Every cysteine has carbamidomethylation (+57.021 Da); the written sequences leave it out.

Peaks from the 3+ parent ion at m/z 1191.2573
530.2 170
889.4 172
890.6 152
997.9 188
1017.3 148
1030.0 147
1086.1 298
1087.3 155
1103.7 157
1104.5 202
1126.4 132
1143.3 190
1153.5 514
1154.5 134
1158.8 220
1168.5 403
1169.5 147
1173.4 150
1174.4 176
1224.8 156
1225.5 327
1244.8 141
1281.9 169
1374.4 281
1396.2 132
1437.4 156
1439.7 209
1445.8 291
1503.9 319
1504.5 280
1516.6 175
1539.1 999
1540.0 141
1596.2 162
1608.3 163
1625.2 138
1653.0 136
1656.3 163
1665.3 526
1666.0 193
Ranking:
#1 GGPGGGLAEEGELIEVIHLNLDDAQAFADNPDIPK | probable, 90%
PTMs: none; Elemental formula: C156H243N41O55; Calculated monoisotopic mass: 3570.7478 Da; Precursor error: +0.6 ppm; Explained intensity: 38%; Bonds covered: 10 of 34; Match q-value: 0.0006; Protein match: Uridine diphosphate glucose pyrophosphatase NUDT14 (Nudt14, Q9D142); Organism: Mus musculus
Annotated peaks: y28++ at 1539.1, y33+++ at 1153.5, y21++ at 1168.5, b22++ at 1086.1, y25++ at 1374.4, y18++ at 997.9, y14 at 1516.6, b32++ at 1608.3, b33-NH3++ or b33-H2O++ at 1656.3, y20++ at 1103.7, y22++ at 1224.8

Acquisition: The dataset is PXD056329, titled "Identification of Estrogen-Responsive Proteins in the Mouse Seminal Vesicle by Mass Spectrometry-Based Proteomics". Organism: Mus musculus. Seminal vesicles lysed in 8 M urea/ammonium bicarbonate, reduced, alkylated, trypsin digested; nanoLC (EASY-Spray PepMap C18, 2 h gradient) DDA on LTQ Orbitrap Velos Pro, CID MS/MS in ion trap; label-free quantification. The sample: strain: CD-1; material: seminal vesicle; health: orchidectomized; treatment: vehicle (corn oil); time: 5 days daily injection, 24 h after last dose. The protein sample was treated with trypsin for digestion. The instrument in this experiment was LTQ Orbitrap Velos. Fragment m/z values are accurate only to about 0.5.